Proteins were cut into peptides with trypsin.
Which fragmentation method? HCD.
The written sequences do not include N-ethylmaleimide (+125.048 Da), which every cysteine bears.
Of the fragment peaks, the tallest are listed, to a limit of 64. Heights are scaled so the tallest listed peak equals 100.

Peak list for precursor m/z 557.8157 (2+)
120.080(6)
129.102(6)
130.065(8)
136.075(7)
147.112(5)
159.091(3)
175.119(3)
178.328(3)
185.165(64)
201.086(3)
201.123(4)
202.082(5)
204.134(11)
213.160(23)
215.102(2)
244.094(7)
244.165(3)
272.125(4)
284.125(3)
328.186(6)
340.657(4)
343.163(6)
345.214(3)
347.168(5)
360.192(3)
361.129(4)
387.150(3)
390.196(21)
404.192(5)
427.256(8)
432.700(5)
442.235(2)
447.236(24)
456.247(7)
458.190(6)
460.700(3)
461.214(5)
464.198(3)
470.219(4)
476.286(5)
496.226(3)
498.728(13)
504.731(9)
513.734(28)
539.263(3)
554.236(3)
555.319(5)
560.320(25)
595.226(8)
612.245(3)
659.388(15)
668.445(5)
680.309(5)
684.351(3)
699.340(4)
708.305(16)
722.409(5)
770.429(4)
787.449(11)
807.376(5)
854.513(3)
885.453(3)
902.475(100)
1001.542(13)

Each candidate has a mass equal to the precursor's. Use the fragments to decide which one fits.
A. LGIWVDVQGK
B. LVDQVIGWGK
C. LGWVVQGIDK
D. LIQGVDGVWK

Option B: LVDQVIGWGK. b and y ions matched to peaks: 3 for A, 12 for B, 3 for C and 2 for D.

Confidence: high, 99%
Fragment ions: 147.112: y1, 204.134: y2, 447.236: y4, 560.320: y5, 659.388: y6, 787.449: y7, 902.475: y8, 1001.542: y9, 213.160: b2, 328.186: b3, 456.247: b4, 555.319: b5, 129.102: y1-18, 885.453: y8-17, 185.165: a2, 215.102: internal VD, 244.094: internal DQ, 343.163: internal VDQ, 159.091: imm. W